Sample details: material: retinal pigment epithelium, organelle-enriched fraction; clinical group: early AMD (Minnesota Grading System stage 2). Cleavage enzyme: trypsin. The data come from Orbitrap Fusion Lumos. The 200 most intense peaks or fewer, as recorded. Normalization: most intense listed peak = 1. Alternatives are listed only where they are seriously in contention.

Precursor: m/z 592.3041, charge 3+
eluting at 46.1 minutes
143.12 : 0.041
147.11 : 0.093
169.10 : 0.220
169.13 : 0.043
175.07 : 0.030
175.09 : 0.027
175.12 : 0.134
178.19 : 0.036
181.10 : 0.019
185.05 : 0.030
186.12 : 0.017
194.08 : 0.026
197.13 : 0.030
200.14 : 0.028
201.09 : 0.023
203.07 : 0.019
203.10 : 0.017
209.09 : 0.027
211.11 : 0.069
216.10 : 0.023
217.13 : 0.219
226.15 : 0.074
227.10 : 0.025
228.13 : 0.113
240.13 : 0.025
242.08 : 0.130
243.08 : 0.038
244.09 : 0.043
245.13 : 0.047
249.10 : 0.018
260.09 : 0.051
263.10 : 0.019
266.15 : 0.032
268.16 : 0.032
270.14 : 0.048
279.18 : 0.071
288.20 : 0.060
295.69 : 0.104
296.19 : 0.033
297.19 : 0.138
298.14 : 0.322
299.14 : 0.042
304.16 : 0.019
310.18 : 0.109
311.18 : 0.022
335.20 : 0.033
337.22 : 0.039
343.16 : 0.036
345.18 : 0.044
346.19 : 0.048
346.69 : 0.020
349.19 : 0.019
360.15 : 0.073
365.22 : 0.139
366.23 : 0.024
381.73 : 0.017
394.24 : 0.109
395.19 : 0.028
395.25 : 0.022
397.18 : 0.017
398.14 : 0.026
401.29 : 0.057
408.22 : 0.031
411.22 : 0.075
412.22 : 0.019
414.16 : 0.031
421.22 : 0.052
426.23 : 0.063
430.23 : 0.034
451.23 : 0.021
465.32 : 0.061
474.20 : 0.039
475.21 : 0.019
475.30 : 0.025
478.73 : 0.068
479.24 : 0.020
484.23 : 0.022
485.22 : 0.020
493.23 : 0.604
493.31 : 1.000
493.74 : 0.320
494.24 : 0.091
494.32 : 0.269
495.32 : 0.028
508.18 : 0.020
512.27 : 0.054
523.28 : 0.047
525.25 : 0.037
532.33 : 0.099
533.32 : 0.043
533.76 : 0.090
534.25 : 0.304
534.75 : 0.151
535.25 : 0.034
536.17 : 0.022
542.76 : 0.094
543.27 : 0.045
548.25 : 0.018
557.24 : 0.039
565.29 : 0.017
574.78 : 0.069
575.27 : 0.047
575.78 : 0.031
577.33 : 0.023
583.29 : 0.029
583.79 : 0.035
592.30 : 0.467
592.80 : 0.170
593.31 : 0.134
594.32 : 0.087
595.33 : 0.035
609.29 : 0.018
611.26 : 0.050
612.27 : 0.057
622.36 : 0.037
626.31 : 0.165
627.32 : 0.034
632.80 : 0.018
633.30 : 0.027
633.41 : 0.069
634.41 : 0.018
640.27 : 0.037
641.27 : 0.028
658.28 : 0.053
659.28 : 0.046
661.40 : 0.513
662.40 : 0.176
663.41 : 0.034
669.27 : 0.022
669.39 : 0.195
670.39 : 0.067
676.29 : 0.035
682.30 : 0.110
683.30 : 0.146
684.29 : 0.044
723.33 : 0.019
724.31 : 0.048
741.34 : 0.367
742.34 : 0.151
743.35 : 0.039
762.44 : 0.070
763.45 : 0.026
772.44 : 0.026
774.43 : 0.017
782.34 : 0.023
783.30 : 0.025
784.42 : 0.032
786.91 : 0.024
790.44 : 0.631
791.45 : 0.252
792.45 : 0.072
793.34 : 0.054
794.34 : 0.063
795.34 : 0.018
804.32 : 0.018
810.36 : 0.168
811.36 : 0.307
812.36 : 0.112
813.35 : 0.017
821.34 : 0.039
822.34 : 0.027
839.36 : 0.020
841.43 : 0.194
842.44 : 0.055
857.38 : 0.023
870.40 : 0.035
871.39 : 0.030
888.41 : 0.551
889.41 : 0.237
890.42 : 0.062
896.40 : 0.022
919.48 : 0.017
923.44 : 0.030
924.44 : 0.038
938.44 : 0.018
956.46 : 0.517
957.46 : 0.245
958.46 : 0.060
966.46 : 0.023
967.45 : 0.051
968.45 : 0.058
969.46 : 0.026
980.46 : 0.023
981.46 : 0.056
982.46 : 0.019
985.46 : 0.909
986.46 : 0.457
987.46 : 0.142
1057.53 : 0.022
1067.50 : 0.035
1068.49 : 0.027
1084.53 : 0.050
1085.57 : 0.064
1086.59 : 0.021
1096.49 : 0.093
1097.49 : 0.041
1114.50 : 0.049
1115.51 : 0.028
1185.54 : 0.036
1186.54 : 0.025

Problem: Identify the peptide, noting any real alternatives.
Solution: KPAPVPAEPFDNTTYK
Reliability: high, 99%

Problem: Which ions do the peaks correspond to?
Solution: 493.31 = b5 | 985.46 = y8 | 790.44 = b8 | 493.23 = y8++ | 888.41 = y7 | 661.40 = b7 | 986.46 = y8 13C | 741.34 = y6 | 298.14 = int(PAE) | 493.74 = y8++ 13C | 494.32 = b5 13C | 791.45 = b8 13C | 889.41 = y7 13C | 169.10 = int(PA) | 217.13 = int(PF-CO) | 662.40 = b7 13C | 626.31 = y5 | 742.34 = y6 13C | 987.46 = y8 13C2 | 365.22 = int(PAPV) | 297.19 = b3 | 310.18 = y2 | 394.24 = b4 | 295.69 = b6++ | 147.11 = y1 | 1096.49 = y9-H2O | 494.24 = y8++ 13C2 | 411.22 = y3 | 226.15 = b2 | 360.15 = int(PFD) | 792.45 = b8 13C2 | 279.18 = b3-H2O | 762.44 = a8 | 633.41 = a7 | 890.42 = y7 13C2 | 465.32 = a5 | 968.45 = y8-H2O 13C | 512.27 = y4 | 967.45 = y8-H2O | 1114.50 = y9 | 724.31 = y6-NH3 | 245.13 = int(PF) | 169.13 = int(PV-CO) | 299.14 = int(PAE) 13C | 1097.49 = y9-H2O 13C | 474.20 = int(PFDN) | 743.35 = y6 13C2 | 1185.54 = y10 | 676.29 = int(PFDNTT) | 870.40 = y7-H2O | 663.41 = b7 13C2 | 627.32 = y5 13C | 296.19 = b6++ 13C | 266.15 = int(PAP) | 268.16 = int(APV) | 197.13 = int(PV) | 495.32 = b5 13C2 | 1115.51 = y9 13C | 395.19 = int(PAEP) | 209.09 = int(EP-H2O) | 633.30 = y11-H2O++ 13C | 969.46 = y8-H2O 13C2 | 772.44 = b8-H2O | 763.45 = a8 13C | 475.30 = b5-H2O | 1186.54 = y10 13C | 227.10 = int(EP) | 366.23 = int(PAPV) 13C | 201.09 = int(AE) | 216.10 = int(NT) | 484.23 = y8-H2O++ | 395.25 = b4 13C | 311.18 = y2 13C | 723.33 = y6-H2O | 263.10 = int(FD) | 632.80 = y11-H2O++ | 609.29 = y5-NH3 | 634.41 = a7 13C | 203.10 = int(TT)
Probable second peptide in the scan: DSGIQAC[+57.0215]FER/2 at m/z 591.76, with 175.12 = y1 | 203.07 = b2 | 260.09 = b3 | 304.16 = y2 | 451.23 = y3 | 611.26 = y4 | 682.30 = y5 | 810.36 = y6 | 923.44 = y7 | 980.46 = y8 | 1067.50 = y9